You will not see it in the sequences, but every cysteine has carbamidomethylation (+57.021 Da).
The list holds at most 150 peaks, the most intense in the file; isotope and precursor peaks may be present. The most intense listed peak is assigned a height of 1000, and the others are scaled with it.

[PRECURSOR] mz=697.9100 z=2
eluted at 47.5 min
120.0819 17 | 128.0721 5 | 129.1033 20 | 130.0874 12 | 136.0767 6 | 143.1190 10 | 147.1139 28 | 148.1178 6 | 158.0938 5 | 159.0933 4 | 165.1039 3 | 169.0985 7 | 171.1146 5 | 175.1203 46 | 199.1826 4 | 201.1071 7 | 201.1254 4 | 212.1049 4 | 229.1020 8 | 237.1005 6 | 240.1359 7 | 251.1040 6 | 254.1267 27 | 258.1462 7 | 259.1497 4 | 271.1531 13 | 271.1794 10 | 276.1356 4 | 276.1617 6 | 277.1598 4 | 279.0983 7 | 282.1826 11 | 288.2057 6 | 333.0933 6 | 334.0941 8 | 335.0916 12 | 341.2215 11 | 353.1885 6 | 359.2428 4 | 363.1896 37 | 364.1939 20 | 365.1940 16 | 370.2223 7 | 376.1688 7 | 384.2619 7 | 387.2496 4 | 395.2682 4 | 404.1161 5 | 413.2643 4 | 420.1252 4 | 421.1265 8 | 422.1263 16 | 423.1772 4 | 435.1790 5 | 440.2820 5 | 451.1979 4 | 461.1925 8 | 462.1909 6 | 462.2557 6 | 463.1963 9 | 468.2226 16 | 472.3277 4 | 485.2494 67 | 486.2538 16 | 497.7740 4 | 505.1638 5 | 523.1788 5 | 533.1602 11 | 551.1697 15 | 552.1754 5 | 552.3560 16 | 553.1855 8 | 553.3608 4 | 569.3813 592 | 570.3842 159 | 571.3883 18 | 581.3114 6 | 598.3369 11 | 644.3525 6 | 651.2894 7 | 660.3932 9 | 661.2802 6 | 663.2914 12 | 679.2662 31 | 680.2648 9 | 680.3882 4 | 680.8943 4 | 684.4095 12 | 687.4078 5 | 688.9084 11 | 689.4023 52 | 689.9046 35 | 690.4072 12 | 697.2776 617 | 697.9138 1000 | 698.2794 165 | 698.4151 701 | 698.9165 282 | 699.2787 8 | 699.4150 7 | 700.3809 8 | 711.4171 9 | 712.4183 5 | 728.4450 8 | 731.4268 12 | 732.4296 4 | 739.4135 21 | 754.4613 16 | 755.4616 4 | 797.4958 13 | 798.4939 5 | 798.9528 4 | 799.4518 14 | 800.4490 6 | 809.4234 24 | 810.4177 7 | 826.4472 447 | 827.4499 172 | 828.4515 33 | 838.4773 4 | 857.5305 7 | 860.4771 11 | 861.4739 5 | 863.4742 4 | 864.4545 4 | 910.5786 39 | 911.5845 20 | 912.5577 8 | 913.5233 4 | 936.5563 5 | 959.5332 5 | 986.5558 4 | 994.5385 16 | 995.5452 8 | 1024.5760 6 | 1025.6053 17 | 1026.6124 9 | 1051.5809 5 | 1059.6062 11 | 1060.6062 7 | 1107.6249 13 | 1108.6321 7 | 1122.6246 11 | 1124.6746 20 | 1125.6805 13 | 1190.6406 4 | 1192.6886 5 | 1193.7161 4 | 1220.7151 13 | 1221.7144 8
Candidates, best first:
1. NRVDILDPALLR (confidence 99%)
Chemical formula: C61H107N19O18
Precursor mass error: +0.9 ppm
Backbone bonds with an ion: 10 of 11
Protein's organism: Homo sapiens
Measured neutral mass: 1393.805 Da
Stretches of unproven order: N1-R2
Labelled peaks: 158.09 y1-NH3; 169.10 internal PA; 175.12 y1; 254.13 b2-NH3; 271.15 b2; 271.18 y2-NH3; 282.18 internal PAL; 288.21 y2; 370.22 b3; 384.26 y3-NH3; 395.27 internal PALL; 462.26 b8(2+); 468.22 b4-NH3; 472.33 y4; 485.25 b4; 486.25 b4+i; 497.77 b9(2+); 552.36 y5-NH3; 553.36 y5-NH3+i; 569.38 y5; 570.38 y5+i; 571.39 y5+2i; 581.31 b5-NH3; 598.34 b5; 684.41 y6; 688.91 precursor-H2O(2+); 689.40 precursor-NH3(2+); 689.90 precursor-NH3(2+)+i; 690.41 precursor-NH3(2+)+2i; 697.91 precursor(2+); 698.42 precursor(2+)+i; 698.92 precursor(2+)+2i; 699.42 precursor(2+)+3i; 711.42 b6; 712.42 b6+i; 797.50 y7; 798.49 y7+i; 809.42 b7-NH3; 826.45 b7; 827.45 b7+i; 828.45 b7+2i; 910.58 y8; 911.58 y8+i; 994.54 b9; 995.55 b9+i; 1025.61 y9; 1026.61 y9+i; 1107.62 b10; 1108.63 b10+i; 1124.67 y10; 1125.68 y10+i; 1220.72 b11; 1221.71 b11+i

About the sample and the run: In terms of species, the sample is from Homo sapiens. Note that fragmentation was by HCD.